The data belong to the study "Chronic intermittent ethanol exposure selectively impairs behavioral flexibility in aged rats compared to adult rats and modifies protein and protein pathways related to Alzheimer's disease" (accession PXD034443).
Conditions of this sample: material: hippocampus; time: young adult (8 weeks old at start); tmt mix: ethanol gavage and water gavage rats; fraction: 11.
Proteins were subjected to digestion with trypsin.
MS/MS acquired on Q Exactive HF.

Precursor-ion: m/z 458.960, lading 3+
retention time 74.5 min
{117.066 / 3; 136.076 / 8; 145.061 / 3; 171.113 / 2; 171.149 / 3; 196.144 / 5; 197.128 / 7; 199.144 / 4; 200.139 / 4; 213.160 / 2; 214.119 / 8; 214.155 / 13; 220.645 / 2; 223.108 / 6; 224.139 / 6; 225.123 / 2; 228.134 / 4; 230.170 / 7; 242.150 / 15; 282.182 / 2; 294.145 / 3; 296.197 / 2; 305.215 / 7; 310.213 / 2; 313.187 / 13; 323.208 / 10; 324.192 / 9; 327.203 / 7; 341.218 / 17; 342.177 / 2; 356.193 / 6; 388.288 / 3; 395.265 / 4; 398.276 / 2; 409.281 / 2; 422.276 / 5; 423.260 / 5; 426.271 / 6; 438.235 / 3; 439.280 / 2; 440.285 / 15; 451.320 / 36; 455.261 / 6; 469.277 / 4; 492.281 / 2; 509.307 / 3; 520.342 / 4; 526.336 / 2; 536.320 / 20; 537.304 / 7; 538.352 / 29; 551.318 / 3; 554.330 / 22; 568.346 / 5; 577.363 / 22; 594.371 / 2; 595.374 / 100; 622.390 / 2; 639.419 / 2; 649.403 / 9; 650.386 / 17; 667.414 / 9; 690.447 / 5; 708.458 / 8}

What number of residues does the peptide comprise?
The peptide has 10 residues.

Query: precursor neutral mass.
The expression (m/z − 1.00728) × 3 evaluates to 1373.858 Da.

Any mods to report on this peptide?
Yes. Modification entry: a TMTpro tag on K10.

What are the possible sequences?
QIVVNLLGSK(tmtpro)
Estimated confidence: confident, 99%
Could also be: none found

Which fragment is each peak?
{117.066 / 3 [internal-GS-CO]; 136.076 / 8 [?]; 145.061 / 3 [internal-GS]; 171.113 / 2 [internal-LG]; 171.149 / 3 [internal-VV-CO]; 196.144 / 5 [?]; 197.128 / 7 [?]; 199.144 / 4 [internal-VV]; 200.139 / 4 [internal-NL-CO]; 213.160 / 2 [internal-IV]; 214.119 / 8 [internal-VN]; 214.155 / 13 [a_2+]; 220.645 / 2 [?]; 223.108 / 6 [?]; 224.139 / 6 [b_2-H2O+]; 225.123 / 2 [b_2-NH3+]; 228.134 / 4 [internal-NL]; 230.170 / 7 [?]; 242.150 / 15 [b_2+]; 282.182 / 2 [?]; 294.145 / 3 [?]; 296.197 / 2 [?]; 305.215 / 7 [intact tag]; 310.213 / 2 [?]; 313.187 / 13 [internal-VVN]; 323.208 / 10 [b_3-H2O+]; 324.192 / 9 [b_3-NH3+]; 327.203 / 7 [internal-VNL]; 341.218 / 17 [b_3+]; 342.177 / 2 [?]; 356.193 / 6 [?]; 388.288 / 3 [?]; 395.265 / 4 [?]; 398.276 / 2 [?]; 409.281 / 2 [?]; 422.276 / 5 [b_4-H2O+]; 423.260 / 5 [b_4-NH3+]; 426.271 / 6 [internal-IVVN]; 438.235 / 3 [?]; 439.280 / 2 [?]; 440.285 / 15 [b_4+]; 451.320 / 36 [y_1+]; 455.261 / 6 [?]; 469.277 / 4 [?]; 492.281 / 2 [?]; 509.307 / 3 [?]; 520.342 / 4 [y_2-H2O+]; 526.336 / 2 [a_5+]; 536.320 / 20 [b_5-H2O+]; 537.304 / 7 [b_5-NH3+]; 538.352 / 29 [y_2+]; 551.318 / 3 [?]; 554.330 / 22 [b_5+]; 568.346 / 5 [?]; 577.363 / 22 [y_3-H2O+]; 594.371 / 2 [?]; 595.374 / 100 [y_3+]; 622.390 / 2 [?]; 639.419 / 2 [a_6+]; 649.403 / 9 [b_6-H2O+]; 650.386 / 17 [b_6-NH3+]; 667.414 / 9 [b_6+]; 690.447 / 5 [y_4-H2O+]; 708.458 / 8 [y_4+]}

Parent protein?
Synaptojanin-1 (Synj1, Q62910), residues 296 to 305.

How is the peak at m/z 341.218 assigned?
The ion b_3+ accounts for m/z 341.218: the first 3 residues (QIV), charge 1+.

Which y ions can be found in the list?
y1, y2, y3 and y4.

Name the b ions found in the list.
b2, b3, b4, b5 and b6.